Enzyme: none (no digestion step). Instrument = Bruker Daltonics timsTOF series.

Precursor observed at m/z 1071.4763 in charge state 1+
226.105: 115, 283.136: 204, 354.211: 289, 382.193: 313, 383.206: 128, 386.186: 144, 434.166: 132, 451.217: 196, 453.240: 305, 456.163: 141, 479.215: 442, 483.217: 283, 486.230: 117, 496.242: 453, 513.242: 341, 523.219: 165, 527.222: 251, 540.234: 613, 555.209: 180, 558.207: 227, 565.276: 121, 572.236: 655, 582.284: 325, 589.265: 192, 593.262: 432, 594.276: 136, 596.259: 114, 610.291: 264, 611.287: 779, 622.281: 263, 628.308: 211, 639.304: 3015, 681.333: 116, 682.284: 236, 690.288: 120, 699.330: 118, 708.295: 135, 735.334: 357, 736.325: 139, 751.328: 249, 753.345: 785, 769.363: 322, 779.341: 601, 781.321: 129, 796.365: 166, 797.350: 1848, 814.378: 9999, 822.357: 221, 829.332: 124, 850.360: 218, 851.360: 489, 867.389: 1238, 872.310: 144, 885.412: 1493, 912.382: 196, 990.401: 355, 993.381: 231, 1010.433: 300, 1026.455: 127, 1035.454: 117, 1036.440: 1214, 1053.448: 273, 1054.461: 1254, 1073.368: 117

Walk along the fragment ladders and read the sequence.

From precursor m/z 1071.4763 and charge 1+, the neutral mass comes to 1070.469 Da.

Series: y; read from: C-terminus; start: water plus a proton (19.018):
y? 589.265: +570.247 = a stretch that the mass alone does not identify
y? 814.378: +225.113 = a gap that may be P + Q (this step gives no order)
y? 885.412: +71.034 = A
From the final y ion to the full peptide (MH+): 186.06 = a gap that may be W, or A + D, or E + G (this step gives no order)

With a proton (1.007) as the starting point, the b ladder from the N-terminus reads:
b? 483.217: +482.210 = a stretch that the mass alone does not identify
b? 540.234: +57.017 = G
b? 639.304: +99.070 = V
b? 753.345: +114.041 = N
b? 867.389: +114.044 = N
Interval from the last b ion to the full peptide (MH+ less H2O): 186.08 = W

Combined: {186.06}A{225.113}GVNNW. These steps give only the mass of each gap.

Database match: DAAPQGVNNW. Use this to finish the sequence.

- DA: calculated 186.064, observed 186.06
- PQ: calculated 225.111, observed 225.113
Calculated mass 1070.478 Da; observed 1070.469 Da.

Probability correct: 0.99
Peak annotations:
y5: 589.265
y7: 814.378
y8: 885.412
b5: 483.217
b6: 540.234
b7: 639.304
b8: 753.345
b9: 867.389
y5-NH3: 572.236
y7-NH3: 797.350
b7-NH3: 622.281
b8-H2O: 735.334
b8-NH3: 736.325
b9-NH3: 850.360
parent-NH3: 1054.461
PQG internal: 283.136
PQGVN internal: 496.242
PQGVNN internal: 610.291